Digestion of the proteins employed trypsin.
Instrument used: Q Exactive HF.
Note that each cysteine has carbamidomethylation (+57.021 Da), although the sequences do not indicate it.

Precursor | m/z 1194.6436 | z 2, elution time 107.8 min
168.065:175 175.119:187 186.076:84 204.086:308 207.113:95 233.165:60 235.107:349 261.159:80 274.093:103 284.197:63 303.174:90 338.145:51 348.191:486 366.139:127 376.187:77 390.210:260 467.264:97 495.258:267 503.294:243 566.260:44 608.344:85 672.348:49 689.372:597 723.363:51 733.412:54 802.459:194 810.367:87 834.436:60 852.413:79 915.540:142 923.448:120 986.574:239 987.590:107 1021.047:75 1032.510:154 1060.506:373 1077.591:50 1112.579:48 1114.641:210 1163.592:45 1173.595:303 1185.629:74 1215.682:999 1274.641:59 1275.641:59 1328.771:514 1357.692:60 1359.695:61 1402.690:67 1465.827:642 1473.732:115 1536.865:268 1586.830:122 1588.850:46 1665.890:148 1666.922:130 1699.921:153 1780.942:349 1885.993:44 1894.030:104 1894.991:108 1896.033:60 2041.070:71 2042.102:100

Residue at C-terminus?
Arginine, written R.

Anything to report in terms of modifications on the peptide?
The answer is no.

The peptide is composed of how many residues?
20 residues in total.

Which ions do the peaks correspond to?
175.119	y1
303.174	y2
390.210	y3
503.294	y4
689.372	y5
802.459	y6
915.540	y7
986.574	y8
1114.641	y9
1215.682	y10
1328.771	y11
1465.827	y12
733.412	y12^2
1536.865	y13
1665.890	y14
1780.942	y15
1894.030	y16
2041.070	y17
1021.047	y17^2
1077.591	y18^2
235.107	b2
348.191	b3
495.258	b4
608.344	b5
723.363	b6
852.413	b7
923.448	b8
1060.506	b9
1173.595	b10
1274.641	b11
1402.690	b12
1473.732	b13
1586.830	b14
1699.921	b15
1885.993	b16
672.348	y5-NH3
207.113	a2
467.264	a4
1032.510	a9
1185.629	precursor-H2O^2
233.165	internal IF-CO
261.159	internal IF
338.145	internal EAH
376.187	internal FID
1275.641	b11 iso1

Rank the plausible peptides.
AYIFIDEAHITQALIWLSQR
Est. probability: 99%

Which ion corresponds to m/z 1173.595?
Ion b10 is the peak at m/z 1173.595: the first 10 residues (AYIFIDEAHI), charge 1+.